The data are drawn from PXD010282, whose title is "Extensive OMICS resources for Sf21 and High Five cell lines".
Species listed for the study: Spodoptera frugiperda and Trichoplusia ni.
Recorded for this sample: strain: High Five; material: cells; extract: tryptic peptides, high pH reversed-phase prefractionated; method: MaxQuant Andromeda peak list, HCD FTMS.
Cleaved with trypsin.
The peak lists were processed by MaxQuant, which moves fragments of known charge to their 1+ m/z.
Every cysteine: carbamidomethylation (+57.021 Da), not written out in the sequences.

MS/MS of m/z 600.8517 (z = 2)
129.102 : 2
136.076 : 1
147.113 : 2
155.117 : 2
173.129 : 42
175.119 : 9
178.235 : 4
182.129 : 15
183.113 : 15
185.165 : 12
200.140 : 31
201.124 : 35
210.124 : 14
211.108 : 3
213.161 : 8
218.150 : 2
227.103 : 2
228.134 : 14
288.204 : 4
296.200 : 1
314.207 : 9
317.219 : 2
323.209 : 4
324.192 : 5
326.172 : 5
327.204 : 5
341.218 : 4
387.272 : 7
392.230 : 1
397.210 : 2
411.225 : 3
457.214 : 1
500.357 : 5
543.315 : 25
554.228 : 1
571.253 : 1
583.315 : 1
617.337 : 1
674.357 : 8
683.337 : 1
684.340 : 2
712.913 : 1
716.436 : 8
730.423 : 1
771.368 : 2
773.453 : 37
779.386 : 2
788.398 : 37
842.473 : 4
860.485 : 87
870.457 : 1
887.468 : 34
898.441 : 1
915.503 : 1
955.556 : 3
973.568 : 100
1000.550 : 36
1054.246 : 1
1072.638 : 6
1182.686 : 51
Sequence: QVLSGDTIVIR (prob. 99%)
Modified residues: none
Elemental formula: C52H93N15O17
Monoisotopic mass: 1199.6874 Da
Mass error: +1.2 ppm
Backbone bonds with an ion: 9 of 10
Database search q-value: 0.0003
Peaks accounted for:
LS-CO internal	173.13
y1	175.12
LS-H2O internal	183.11
VL-CO internal	185.17
a2	200.14
LS internal	201.12
b2-H2O	210.12
b2-NH3	211.11
VL internal	213.16
b2	228.13
y2	288.20
TIV-H2O internal	296.20
TIV internal	314.21
b3-H2O	323.21
b3-NH3	324.19
b3	341.22
y3	387.27
b4-NH3	411.23
y4	500.36
b7-H2O	683.34
y6	716.44
y7	773.45
y8-H2O	842.47
y8	860.49
y9-H2O	955.56
y9	973.57
y10	1072.64